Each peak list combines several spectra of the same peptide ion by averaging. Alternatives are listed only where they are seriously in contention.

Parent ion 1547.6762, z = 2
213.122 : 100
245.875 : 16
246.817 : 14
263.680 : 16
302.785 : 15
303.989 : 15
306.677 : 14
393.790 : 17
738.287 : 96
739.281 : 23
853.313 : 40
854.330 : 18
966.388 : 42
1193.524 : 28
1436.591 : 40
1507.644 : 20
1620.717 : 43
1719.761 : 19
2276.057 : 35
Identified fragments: 738.287 is y5, 739.281 is y5 iso1, 853.313 is y6, 854.330 is y6 iso1, 966.388 is y7, 1193.524 is y9, 1436.591 is y11, 1507.644 is y12, 1620.717 is y13, 1719.761 is y14, 2276.057 is y19
First choice: TSAVNWC(+57.02)PN(+0.98)DQTVLANEQVIDGC(+57.02)C(+57.02)WR
Assignment confidence: favoured
Other contenders: TSAVN(+0.98)WC(+57.02)PNDQTVLANEQVIDGC(+57.02)C(+57.02)WR - outside chance
Positional isomers that this scan does not fully resolve.
Protein: Leucine--tRNA ligase (leuS, P07813)

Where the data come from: The sample comes from Escherichia coli. Fragmented using HCD.